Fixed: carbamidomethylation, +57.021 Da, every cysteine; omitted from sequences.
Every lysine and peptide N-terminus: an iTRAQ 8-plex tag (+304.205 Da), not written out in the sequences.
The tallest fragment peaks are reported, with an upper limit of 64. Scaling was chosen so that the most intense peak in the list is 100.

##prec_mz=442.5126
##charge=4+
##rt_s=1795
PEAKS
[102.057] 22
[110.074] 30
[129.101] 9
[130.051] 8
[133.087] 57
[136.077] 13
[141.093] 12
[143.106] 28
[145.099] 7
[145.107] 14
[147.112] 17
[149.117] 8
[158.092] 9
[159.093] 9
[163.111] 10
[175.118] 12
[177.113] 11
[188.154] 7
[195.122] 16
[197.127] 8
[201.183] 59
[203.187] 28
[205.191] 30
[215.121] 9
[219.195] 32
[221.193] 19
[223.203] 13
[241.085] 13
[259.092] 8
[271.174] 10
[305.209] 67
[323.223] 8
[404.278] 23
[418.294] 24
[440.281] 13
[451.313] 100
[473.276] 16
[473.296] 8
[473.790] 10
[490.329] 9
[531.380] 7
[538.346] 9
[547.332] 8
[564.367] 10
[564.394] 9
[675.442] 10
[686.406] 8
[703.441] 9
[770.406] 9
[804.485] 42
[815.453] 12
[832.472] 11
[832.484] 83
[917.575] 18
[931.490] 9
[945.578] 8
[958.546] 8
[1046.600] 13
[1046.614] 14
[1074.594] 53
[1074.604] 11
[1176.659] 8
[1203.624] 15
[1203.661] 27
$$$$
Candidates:
  LREEIEELK (90%)
Formula: C64[13C]14H135N19[15N]2O24
Calculated monoisotopic mass: 1766.0399 Da
Explained intensity: 32%
Bonds covered: 7 of 8
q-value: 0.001
Measured neutral mass: 1766.021 Da
Peak labels:
ion	m/z
b1	418.294
y1	451.313
b5(2+)	473.296
y2	564.394
a3	675.442
b3-NH3	686.406
b3	703.441
y4-H2O	804.485
b4-NH3	815.453
b4	832.484
y5-H2O	917.575
b5	945.578
y6-H2O	1046.600
a6	1046.614
b6	1074.604
b7	1203.661

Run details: Origin (species): Felis catus. Experimental condition: time: 7 days post-infection. Cleaved with trypsin. Instrument for these spectra: TripleTOF 5600.